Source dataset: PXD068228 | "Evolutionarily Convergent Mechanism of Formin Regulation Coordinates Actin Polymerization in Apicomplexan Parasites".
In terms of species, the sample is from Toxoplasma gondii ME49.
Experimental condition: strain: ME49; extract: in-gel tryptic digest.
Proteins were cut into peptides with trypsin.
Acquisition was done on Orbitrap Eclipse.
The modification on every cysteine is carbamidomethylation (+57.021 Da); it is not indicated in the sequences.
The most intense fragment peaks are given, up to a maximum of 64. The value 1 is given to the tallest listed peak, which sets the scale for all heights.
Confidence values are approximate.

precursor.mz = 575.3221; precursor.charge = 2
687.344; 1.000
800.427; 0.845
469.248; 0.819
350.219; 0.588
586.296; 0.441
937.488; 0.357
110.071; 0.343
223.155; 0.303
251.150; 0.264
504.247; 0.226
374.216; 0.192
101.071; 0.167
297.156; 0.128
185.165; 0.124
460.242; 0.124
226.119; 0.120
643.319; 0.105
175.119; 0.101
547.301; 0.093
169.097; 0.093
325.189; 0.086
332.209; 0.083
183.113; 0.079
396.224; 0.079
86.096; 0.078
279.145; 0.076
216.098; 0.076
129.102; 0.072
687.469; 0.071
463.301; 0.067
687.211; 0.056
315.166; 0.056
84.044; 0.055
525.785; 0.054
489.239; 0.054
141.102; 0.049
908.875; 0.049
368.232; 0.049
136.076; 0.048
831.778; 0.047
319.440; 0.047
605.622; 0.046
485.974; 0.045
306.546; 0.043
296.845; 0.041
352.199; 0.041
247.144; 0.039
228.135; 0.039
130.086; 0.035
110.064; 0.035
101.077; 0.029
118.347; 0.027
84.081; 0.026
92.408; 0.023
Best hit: VIHITPDQAR
Conf.: confident
Formula: C50H84N16O15; Theoretical neutral mass: 1148.6302 Da; Share of listed intensity explained: 74%; Bond coverage: 8 of 9; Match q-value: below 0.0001; From protein: Eukaryotic peptide chain release factor subunit 1 (TGME49_304710, A0A125YSN1); Organism: Toxoplasma gondii; Stretches of unproven order: Q8-A9
Fragment ions:
m/z 175.12: y1
m/z 374.22: y3
m/z 489.24: y4
m/z 586.30: y5
m/z 687.34: y6
m/z 800.43: y7
m/z 937.49: y8
m/z 469.25: y8++
m/z 525.79: y9++
m/z 350.22: b3
m/z 463.30: b4
m/z 460.24: y8-H2O++
m/z 332.21: b3-H2O
m/z 185.17: a2
m/z 223.16: IH-CO internal
m/z 251.15: IH internal
m/z 352.20: HIT internal
m/z 84.04: Imm-Q-NH3
m/z 86.10: Imm-L/I
m/z 101.07: Imm-Q
m/z 110.07: Imm-H